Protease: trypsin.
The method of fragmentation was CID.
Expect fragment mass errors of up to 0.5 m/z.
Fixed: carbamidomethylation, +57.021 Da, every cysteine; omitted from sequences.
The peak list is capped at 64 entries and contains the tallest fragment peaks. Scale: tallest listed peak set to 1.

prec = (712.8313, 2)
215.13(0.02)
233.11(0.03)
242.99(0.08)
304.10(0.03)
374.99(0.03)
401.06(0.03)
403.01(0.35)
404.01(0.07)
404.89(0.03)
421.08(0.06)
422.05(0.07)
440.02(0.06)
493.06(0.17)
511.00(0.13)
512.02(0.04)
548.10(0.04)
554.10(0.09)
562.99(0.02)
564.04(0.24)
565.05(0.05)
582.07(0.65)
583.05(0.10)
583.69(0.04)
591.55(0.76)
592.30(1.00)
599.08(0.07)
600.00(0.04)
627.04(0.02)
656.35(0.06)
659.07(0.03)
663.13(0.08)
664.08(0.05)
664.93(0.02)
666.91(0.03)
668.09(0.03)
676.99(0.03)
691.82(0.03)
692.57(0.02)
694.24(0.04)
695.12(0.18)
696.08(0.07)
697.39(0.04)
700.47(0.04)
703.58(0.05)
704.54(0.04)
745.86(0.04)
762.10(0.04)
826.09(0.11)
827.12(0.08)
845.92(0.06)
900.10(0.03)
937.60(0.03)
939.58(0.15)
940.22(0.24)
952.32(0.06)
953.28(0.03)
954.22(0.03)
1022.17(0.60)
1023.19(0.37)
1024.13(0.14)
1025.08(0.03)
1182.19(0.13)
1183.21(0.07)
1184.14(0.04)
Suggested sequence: IECPVYDMIER (confidence 99%)
Modified residues: only the fixed ones | Theoretical neutral mass: 1423.6476 Da | Mass error: +0.3 ppm | Share of listed intensity explained: 39% | Bonds covered: 6 of 10 | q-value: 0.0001 | Neutral mass: 1423.648 Da | Stretches of unproven order: I1-E2, P4-V5, M8-I9, E10-R11
Matched peaks:
mz,ion
242.99,b2
304.10,y2
374.99,a3
403.01,b3
404.01,b3+i
548.10,y4
591.55,y9²⁺
599.08,b5
663.13,y5
762.10,b6
826.09,y6
827.12,y6+i
1022.17,y8
1023.19,y8+i
1182.19,y9
1183.21,y9+i